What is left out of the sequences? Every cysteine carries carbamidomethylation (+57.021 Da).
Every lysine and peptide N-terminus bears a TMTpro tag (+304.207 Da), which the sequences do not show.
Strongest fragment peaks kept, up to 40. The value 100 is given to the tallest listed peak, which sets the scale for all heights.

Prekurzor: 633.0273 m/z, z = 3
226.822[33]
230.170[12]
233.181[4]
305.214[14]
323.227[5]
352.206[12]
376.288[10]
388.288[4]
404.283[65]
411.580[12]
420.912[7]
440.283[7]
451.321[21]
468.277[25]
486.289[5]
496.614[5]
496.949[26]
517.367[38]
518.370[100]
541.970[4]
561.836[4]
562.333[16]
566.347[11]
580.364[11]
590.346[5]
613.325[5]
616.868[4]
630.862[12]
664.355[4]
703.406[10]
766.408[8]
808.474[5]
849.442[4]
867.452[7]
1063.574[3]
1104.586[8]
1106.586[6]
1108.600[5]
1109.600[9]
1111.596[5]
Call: GEGFATLTIHDK (confidence 0.90)
Modified residues: only the fixed ones
Monoisotopic mass: 1896.0602 Da
Share of listed intensity explained: 17%
Backbone bonds with an ion: 5 of 11
Protein match: Putative pilus assembly transmembrane protein (PilQ, Q6MRH2)
Order taken from the database: G1-A5, L7-I9
Ions assigned:
whole tag: 305.21
y3++: 352.21
y1: 451.32
y2: 566.35
y3: 703.41
b5: 766.41
b6-H2O: 849.44
b6: 867.45
b8-H2O: 1063.57

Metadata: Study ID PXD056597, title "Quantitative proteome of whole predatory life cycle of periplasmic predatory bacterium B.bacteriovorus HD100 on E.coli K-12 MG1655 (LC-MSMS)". The sample under study is from Bdellovibrio bacteriovorus HD100. Conditions of this sample: strain: HD100 and K-12 MG1655; material: cell pellet; genotype: wild type; medium: Ca/HEPES buffer. Digestion was done with trypsin. Mass spectrometer: Orbitrap Fusion Lumos.